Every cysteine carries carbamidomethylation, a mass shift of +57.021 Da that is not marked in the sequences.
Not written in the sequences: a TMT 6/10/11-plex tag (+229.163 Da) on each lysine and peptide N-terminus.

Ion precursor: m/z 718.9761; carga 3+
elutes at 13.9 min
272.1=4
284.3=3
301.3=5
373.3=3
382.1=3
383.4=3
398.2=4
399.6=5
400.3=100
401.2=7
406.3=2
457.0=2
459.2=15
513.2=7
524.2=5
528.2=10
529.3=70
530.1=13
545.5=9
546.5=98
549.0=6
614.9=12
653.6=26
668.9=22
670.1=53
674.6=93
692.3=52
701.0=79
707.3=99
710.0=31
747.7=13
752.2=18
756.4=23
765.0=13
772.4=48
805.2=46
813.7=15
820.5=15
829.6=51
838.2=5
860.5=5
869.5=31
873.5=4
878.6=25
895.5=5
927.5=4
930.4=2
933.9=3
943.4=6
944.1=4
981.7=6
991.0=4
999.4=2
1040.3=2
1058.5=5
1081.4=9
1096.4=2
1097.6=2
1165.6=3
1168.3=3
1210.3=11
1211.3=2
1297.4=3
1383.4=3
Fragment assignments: 301.3 = b1, 400.3 = y3, 401.2 = y3 M+1, 459.2 = b3, 528.2 = b4-H2O, 529.3 = y4, 530.1 = y4 M+1, 546.5 = b4, 614.9 = y12-H3PO4^2, 692.3 = b12^2, 756.4 = y15-H3PO4^2, 765.0 = b15-H3PO4^2, 772.4 = y7, 805.2 = y15^2, 813.7 = b15^2, 829.6 = b16-H3PO4^2 or b7, 869.5 = b16-H2O^2, 873.5 = y8, 878.6 = b16^2, 930.4 = y9, 943.4 = b8, 991.0 = b18^2, 999.4 = y10-H3PO4, 1058.5 = b9, 1097.6 = y10
Top candidate: ASASPGENDS(ph)GTGGEEPQR
Match confidence: 0.98
Modifications: phosphorylation on S10
Explained intensity: 53%
Bond coverage: 11 of 18
Order not fixed by the main ion series: S2-A3, P5-N8, G13-E15, P17-Q18

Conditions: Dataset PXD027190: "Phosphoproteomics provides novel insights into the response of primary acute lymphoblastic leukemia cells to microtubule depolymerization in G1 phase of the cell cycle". Sampled organism(s): Homo sapiens. Experimental condition: strain: ALL-5 primary acute lymphoblastic leukemia cells; material: cells (G1 phase, elutriated); health: acute lymphoblastic leukemia; medium: Iscove's Modified Dulbecco's Medium with supplements; extract: phosphopeptide enriched (TiO2 and Fe-NTA). Enzyme: trypsin. The instrument used was Orbitrap Fusion Lumos. Low-resolution MS/MS; allow 0.5 m/z on fragment masses.